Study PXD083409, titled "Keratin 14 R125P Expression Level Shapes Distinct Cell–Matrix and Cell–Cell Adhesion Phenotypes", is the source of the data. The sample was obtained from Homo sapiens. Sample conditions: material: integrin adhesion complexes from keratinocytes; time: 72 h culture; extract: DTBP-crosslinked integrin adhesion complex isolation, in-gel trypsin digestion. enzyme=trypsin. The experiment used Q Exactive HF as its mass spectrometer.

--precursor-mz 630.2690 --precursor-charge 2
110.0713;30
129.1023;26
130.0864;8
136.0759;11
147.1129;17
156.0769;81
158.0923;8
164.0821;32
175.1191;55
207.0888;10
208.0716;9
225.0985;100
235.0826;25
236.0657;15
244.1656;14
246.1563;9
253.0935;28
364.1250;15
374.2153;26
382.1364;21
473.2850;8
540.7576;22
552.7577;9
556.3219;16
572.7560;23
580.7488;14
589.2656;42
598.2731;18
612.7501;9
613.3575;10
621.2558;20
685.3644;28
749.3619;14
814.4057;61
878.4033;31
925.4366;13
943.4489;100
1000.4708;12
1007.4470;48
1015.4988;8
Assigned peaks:
* 175.1191 = y1
* 473.2850 = y4
* 749.3619 = y6
* 878.4033 = y7
* 1007.4470 = y8
* 572.7560 = y9^2
* 253.0935 = b2
* 382.1364 = b3
* 158.0923 = y1-NH3
* 556.3219 = y5-CH4SO
* 685.3644 = y6-CH4SO
* 814.4057 = y7-CH4SO
* 943.4489 = y8-CH4SO
* 540.7576 = y9-CH4SO^2
* 235.0826 = b2-H2O
* 236.0657 = b2-NH3
* 364.1250 = b3-H2O
* 225.0985 = a2
* 598.2731 = precursor-CH4SO^2
* 110.0713 = imm. H
Assignment: N(+0.98)HEEEM(+15.99)NALR
Posterior probability: 99%
Modifications: deamidation on N1 and oxidation on M6 | Error: -1.1 ppm | Share of listed intensity explained: 64% | Bond coverage: 6 of 9 | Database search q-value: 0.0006 | Precursor neutral mass: 1258.523 Da